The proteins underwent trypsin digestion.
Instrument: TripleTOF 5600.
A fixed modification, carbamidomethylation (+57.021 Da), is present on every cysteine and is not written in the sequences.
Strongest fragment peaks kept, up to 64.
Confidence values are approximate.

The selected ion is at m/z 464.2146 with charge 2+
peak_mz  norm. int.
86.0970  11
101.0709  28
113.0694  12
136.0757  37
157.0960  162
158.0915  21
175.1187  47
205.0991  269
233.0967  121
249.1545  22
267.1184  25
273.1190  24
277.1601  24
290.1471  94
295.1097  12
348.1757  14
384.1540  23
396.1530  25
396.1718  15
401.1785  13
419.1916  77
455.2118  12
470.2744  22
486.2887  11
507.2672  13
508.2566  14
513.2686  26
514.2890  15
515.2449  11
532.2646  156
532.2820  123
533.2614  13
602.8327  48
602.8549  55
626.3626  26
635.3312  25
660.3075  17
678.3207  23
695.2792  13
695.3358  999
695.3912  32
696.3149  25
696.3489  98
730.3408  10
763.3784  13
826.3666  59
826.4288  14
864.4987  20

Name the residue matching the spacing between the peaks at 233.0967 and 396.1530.
For a gap of 163.0563, the match is tyrosine (Y), with residue mass 163.0633.

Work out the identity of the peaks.
86.0970  L/I immonium
136.0757  Y immonium
158.0915  y1-NH3
175.1187  y1
205.0991  a2
233.0967  b2
267.1184  internal MY-CO
273.1190  y2-NH3
290.1471  y2
295.1097  internal MY
348.1757  y5++
396.1530  b3
401.1785  y3-H2O
419.1916  y3
455.2118  precursor-H2O++
515.2449  y4-NH3
532.2646  y4
678.3207  y5-NH3
695.3358  y5
826.3666  y6

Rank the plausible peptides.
{"TMYLEDR": "very strong"}

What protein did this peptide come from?
Ras-related protein Rab-6A (RAB6A, P20340), residues 54 to 60 (other genes whose proteins hold it: 1).

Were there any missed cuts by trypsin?
None.

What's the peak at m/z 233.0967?
mz=233.0967; ion=b2; description=the first 2 residues (TM), charge 1+